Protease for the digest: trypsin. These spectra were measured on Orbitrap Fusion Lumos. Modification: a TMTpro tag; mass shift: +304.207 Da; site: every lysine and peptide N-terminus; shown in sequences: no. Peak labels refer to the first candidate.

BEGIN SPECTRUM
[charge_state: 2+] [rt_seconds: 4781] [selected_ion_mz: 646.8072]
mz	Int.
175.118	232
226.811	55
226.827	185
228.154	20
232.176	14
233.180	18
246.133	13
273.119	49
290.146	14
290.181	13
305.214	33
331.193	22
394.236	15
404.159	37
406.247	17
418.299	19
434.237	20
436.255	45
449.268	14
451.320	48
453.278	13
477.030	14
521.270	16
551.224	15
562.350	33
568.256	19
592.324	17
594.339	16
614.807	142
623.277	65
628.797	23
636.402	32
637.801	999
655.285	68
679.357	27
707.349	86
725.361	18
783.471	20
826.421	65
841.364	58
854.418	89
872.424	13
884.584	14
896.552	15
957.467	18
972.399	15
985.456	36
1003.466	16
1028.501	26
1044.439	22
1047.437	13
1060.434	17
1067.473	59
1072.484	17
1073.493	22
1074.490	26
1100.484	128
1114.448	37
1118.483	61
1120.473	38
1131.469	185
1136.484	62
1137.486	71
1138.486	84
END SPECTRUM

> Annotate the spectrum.
175.118 y_1+ | 273.119 y_2-NH3+ | 290.146 y_2+ | 305.214 cleaved tag | 404.159 y_3-NH3+ | 551.224 y_4-NH3+ | 568.256 y_4+ | 614.807 prec-CH4SO++ | 637.801 prec-H2O++ | 655.285 y_5+ | 707.349 b_3-H2O+ | 725.361 b_3+ | 841.364 y_6+ | 854.418 b_4-H2O+ | 872.424 b_4+ | 985.456 b_5-H2O+ | 1003.466 b_5+ | 1100.484 b_6-H2O+ | 1118.483 b_6+

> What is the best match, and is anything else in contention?
1. M(ox)WSFMDR - 99%

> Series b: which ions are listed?
b3, b4, b5 and b6.

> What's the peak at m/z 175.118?
m/z 175.118 is labelled y_1+, which refers to the last residue (R), charge 1+.

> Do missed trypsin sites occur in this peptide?
No.